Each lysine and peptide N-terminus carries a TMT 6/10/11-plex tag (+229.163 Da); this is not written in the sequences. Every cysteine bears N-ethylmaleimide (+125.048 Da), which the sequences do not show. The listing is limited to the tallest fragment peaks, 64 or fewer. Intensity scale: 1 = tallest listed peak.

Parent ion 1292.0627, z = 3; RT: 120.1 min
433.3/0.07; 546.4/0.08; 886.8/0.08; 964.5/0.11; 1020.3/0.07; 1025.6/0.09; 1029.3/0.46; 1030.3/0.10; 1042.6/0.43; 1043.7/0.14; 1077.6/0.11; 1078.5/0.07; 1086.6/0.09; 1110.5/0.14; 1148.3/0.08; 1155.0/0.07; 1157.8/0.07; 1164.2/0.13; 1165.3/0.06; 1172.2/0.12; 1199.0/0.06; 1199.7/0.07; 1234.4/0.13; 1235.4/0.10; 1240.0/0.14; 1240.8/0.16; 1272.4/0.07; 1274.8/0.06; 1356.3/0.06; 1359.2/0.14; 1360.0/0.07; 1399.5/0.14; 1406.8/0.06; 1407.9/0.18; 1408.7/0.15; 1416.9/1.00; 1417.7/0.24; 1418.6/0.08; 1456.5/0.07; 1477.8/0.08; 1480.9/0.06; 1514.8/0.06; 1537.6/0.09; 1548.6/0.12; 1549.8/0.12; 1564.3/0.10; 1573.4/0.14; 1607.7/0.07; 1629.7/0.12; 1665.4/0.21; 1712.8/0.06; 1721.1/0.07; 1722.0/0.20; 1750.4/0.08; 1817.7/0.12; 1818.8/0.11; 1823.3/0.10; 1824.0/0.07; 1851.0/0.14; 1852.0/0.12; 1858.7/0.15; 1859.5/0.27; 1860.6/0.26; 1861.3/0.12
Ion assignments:
433.3 → y2
546.4 → y3
1042.6 → y8
1157.8 → y9
1514.8 → y10
1029.3 → y15^2+
1199.7 → y19^2+
1234.4 → y20^2+
1399.5 → y23^2+
1607.7 → y27^2+
964.5 → b7
1406.8 → b11
1477.8 → b12
1548.6 → b13
1817.7 → b16
1359.2 → b22^2+
1416.9 → b23^2+
1480.9 → b24^2+
1537.6 → b25^2+
1629.7 → b27^2+
1750.4 → b30^2+
1077.6 → b8 or y16-18^2+
1086.6 → y16^2+ or b27^3+
1043.7 → y8 isotope
1549.8 → b13 isotope
1818.8 → b16 isotope
ID: GFLNSSELSELAAGPDREGSLKDQLALAIGK (confidence 99%)
Mods: only the fixed ones; Calculated mass: 3873.1456 Da; Explained intensity: 48%; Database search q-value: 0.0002; From protein: Elongation factor Ts, mitochondrial (Tsfm, Q9CZR8); Protein positions: 161-191; Protein's organism: Mus musculus; Measured neutral mass: 3873.166 Da

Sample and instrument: The sample material stems from Mus musculus. Peptides were generated by digestion with trypsin. The fragmentation method was CID, and the measurements were made on LTQ Orbitrap Velos. Fragments were measured at unit resolution, so match them within 0.5 m/z.